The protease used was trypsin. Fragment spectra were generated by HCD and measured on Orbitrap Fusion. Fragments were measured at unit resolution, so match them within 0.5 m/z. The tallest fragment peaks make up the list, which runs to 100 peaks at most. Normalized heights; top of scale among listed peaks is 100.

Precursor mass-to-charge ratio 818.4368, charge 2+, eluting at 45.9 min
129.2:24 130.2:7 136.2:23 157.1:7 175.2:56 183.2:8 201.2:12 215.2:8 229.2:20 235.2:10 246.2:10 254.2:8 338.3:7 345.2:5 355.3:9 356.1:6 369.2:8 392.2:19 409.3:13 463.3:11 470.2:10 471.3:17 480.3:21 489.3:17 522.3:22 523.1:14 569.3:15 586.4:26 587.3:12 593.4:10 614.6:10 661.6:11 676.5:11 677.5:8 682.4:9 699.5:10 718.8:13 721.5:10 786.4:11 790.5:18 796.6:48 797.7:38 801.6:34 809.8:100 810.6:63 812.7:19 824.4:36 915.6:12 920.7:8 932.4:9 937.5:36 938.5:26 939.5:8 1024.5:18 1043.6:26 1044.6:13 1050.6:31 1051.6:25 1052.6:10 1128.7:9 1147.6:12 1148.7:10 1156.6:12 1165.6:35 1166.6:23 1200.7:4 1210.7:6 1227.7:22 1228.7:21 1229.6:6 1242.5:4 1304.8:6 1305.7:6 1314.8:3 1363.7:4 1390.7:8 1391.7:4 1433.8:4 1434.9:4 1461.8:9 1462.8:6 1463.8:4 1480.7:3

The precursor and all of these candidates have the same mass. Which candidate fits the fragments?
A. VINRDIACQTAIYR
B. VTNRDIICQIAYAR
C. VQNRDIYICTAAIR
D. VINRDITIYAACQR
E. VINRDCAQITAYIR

B, which is VTNRDIICQIAYAR. Matched b and y ions per candidate: 7 for A, 25 for B, 3 for C, 5 for D and 4 for E.

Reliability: high, 99%
Fragment ions:
136.2 Imm-Y
157.1 y1-H2O+
175.2 y1+
183.2 b2-H2O+
201.2 b2+
229.2 y2-NH3+
246.2 y2+
392.2 y3-NH3+
409.3 y3+
463.3 y4-NH3+
471.3 b4+
480.3 y4+
522.3 b9++
569.3 b5-NH3+
586.4 b5+
587.3 b5+ isotope
593.4 y5+
661.6 y11++
682.4 b6-NH3+
699.5 b6+
721.5 y6+
809.8 p-H2O++
824.4 y7+
915.6 b8+
937.5 y8+
938.5 y8+ isotope
1043.6 b9+
1044.6 b9+ isotope
1050.6 y9+
1051.6 y9+ isotope
1128.7 a10+
1147.6 y10-H2O+
1156.6 b10+
1165.6 y10+
1166.6 y10+ isotope
1210.7 b11-NH3+
1227.7 b11+
1228.7 b11+ isotope
1304.8 y11-NH3+
1305.7 y11-NH3+ isotope
1390.7 b12+
1391.7 b12+ isotope
1433.8 a13+
1461.8 b13+
1462.8 b13+ isotope